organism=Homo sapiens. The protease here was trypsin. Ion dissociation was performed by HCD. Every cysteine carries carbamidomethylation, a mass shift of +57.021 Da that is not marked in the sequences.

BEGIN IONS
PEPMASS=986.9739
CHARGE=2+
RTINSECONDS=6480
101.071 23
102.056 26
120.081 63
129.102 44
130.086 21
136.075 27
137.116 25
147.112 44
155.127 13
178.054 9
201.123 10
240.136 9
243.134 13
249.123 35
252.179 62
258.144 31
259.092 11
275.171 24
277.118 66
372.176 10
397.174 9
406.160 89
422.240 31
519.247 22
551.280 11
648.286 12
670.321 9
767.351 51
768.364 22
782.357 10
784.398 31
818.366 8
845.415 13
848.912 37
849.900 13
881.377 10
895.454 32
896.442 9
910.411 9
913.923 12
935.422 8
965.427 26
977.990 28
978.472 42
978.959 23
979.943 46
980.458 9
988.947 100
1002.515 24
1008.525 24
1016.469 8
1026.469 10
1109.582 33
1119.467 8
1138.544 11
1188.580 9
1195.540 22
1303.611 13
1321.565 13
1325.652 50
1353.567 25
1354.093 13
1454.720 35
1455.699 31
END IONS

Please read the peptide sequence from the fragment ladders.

A neutral mass of 1971.933 Da follows from the precursor at m/z 986.9739 with charge 2+.

y ions: C-terminus first, starting mass water plus a proton (19.018):
y1 147.112: +128.094 = K
y2 275.171: +128.059 = Q
y3 422.240: +147.069 = F
y4 551.280: +129.040 = E
y6 767.351: +216.071 = possibly D + T, or E + S (order not shown)
y7 895.454: +128.103 = K
y8 1008.525: +113.071 = L/I
y9 1109.582: +101.057 = T
y11 1325.652: +216.070 = possibly D + T, or E + S (order not shown)
Delta (MH+ - last y): 647.29 = residues left unassigned

Starting from a proton (1.007), the b series reads from the N-terminus:
b2 277.118: +276.111 = possibly E + F (order not shown)
b3 406.160: +129.042 = E
b4 519.247: +113.087 = L/I
b5 648.286: +129.039 = E
b(n) 965.427: +317.141 = residues left unassigned

From these steps alone: <gap 276.111>ELE<gap 216.070>TLK<gap 216.071>EFQK. Any L could be I.

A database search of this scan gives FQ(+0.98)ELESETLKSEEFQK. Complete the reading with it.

FQ(+0.98) weighs 276.111, for the gap of 276.111.
SE weighs 216.075, for the gap of 216.070.
SE weighs 216.075, for the gap of 216.071.
The peptide's calculated mass is 1971.931 Da.

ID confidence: confident
Peak assignments: immonium Q at 101.071, immonium E at 102.056, immonium F at 120.081, y(1)-H2O at 129.102, y(1)-NH3 at 130.086, y(1) at 147.112, int EL at 243.134, a(2) at 249.123, y(2)-NH3 at 258.144, int Q(+0.98)E at 259.092, y(2) at 275.171, b(2) at 277.118, int Q(+0.98)EL at 372.176, b(3) at 406.160, y(3) at 422.240, b(4) at 519.247, y(4) at 551.280, b(5) at 648.286, y(6) at 767.351, y(13)²⁺ at 784.398, y(14)²⁺ at 848.912, b(14)²⁺ at 849.900, y(7) at 895.454, b(15)²⁺ at 913.923, b(8) at 965.427, parent-NH3²⁺ at 978.472, y(8) at 1008.525, y(9) at 1109.582, b(10)-H2O at 1188.580, y(11) at 1325.652, y(12) at 1454.720